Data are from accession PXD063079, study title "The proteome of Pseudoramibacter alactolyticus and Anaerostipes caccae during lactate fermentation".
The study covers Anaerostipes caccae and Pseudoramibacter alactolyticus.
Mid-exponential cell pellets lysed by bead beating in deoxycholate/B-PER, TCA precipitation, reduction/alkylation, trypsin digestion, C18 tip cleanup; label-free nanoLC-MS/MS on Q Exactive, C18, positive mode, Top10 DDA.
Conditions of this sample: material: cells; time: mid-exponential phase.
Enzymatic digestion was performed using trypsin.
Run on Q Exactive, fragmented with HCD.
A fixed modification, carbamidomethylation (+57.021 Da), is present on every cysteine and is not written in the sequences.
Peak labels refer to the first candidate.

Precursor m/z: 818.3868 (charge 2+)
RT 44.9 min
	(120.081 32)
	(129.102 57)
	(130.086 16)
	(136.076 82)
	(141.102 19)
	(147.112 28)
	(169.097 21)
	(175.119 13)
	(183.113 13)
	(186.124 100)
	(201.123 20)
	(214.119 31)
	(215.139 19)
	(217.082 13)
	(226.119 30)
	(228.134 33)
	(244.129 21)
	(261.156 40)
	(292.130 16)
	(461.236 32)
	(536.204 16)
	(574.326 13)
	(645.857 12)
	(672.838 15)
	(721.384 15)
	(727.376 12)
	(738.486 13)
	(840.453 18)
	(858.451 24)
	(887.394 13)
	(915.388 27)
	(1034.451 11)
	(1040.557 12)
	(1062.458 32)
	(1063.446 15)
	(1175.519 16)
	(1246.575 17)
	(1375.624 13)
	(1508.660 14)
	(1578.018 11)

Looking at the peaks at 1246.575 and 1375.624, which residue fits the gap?
The residue mass of glutamate (E) is 129.043, which matches the gap of 129.049.

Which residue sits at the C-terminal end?
Lysine, K.

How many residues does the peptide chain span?
A total of 14 residues.

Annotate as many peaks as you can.
147.112	y1
261.156	y2
461.236	y4
574.326	y5
721.384	y6
858.451	y7
672.838	y11^2+
292.130	b3
536.204	b5
915.388	b8
1062.458	b9
1246.575	b11
1375.624	b12
129.102	y1-H2O
130.086	y1-NH3
244.129	y2-NH3
887.394	a8
120.081	immonium F
136.076	immonium Y

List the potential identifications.
AGYEDLEHFIAENK
Estimated probability: 99%

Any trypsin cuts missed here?
Missed cleavages: none.

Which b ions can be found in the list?
b3, b5, b8, b9, b11 and b12.

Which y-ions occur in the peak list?
y1, y2, y4, y5, y6, y7 and y11.